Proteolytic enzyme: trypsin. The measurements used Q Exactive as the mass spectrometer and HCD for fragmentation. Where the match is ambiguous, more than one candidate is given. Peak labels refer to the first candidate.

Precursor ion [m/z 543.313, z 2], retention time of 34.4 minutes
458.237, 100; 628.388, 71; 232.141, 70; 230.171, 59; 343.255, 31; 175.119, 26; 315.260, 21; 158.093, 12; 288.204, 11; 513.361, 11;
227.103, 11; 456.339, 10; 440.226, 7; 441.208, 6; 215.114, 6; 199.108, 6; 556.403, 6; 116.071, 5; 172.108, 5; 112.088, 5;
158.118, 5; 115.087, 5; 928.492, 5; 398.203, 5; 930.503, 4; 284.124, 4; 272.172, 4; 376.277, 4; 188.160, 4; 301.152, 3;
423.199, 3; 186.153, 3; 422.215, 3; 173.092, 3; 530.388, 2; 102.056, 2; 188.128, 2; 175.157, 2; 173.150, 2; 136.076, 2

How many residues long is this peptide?
8 residues long.

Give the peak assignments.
[(175.119, "y1"), (232.141, "y2"), (458.237, "y4"), (343.255, "b1"), (456.339, "b2"), (513.361, "b3"), (628.388, "b4"), (158.093, "y1-NH3"), (215.114, "y2-NH3"), (440.226, "y4-H2O"), (441.208, "y4-NH3"), (315.260, "a1"), (199.108, "internal PE-CO"), (227.103, "internal PE"), (284.124, "internal PEG"), (102.056, "imm E"), (112.088, "imm R-NH3"), (230.171, "whole tag")]

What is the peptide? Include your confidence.
(tmt)-ILGDPEGR (confidence 99%)

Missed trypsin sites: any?
No missed sites.

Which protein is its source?
Perlecan (heparan sulfate proteoglycan 2) (Hspg2, A0A571BD72), residues 96 to 103.